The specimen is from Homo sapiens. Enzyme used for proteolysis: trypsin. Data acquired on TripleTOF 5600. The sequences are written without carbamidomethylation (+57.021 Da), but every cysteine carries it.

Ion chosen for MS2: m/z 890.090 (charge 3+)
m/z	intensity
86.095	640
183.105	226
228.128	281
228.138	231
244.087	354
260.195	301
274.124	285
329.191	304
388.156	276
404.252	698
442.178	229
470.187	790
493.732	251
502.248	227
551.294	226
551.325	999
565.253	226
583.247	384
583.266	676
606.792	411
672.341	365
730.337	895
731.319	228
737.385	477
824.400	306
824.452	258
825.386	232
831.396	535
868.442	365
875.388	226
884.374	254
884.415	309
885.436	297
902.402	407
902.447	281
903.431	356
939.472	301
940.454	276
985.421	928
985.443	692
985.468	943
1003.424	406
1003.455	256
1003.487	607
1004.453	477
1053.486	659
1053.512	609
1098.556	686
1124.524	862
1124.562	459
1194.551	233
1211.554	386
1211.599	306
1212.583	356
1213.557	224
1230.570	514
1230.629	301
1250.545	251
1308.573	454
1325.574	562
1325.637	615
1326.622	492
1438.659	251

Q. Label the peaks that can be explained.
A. 260.195 (y2); 404.252 (y4); 551.325 (y5); 737.385 (y6); 939.472 (y8); 1053.512 (y9); 1124.524 (y10); 1211.554 (y11); 1325.637 (y12); 470.187 (b4); 583.266 (b5); 730.337 (b6); 831.396 (b7); 902.402 (b8); 1003.455 (b9); 1230.570 (b11); 672.341 (b12 2+); 1194.551 (y11-NH3); 1308.573 (y12-NH3); 824.400 (y15-H2O 2+); 565.253 (b5-H2O); 985.468 (b9-H2O); 1098.556 (b10-H2O); 1212.583 (b11-H2O); 1213.557 (b11-NH3); 606.792 (b11-H2O 2+); 884.415 (prec-NH3 3+); 86.095 (imm L/I)

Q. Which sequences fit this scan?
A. TCAHLFTATINLNSANDSWFGSLK - almost certain, 99%

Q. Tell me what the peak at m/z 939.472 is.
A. Assignment for m/z 939.472: y8, i.e. the last 8 residues (DSWFGSLK), charge 1+.

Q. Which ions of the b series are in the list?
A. b4, b5, b6, b7, b8, b9, b11 and b12.

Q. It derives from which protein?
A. Tight junction protein 2 (TJP2, Q9UDY2), residues 849 to 872.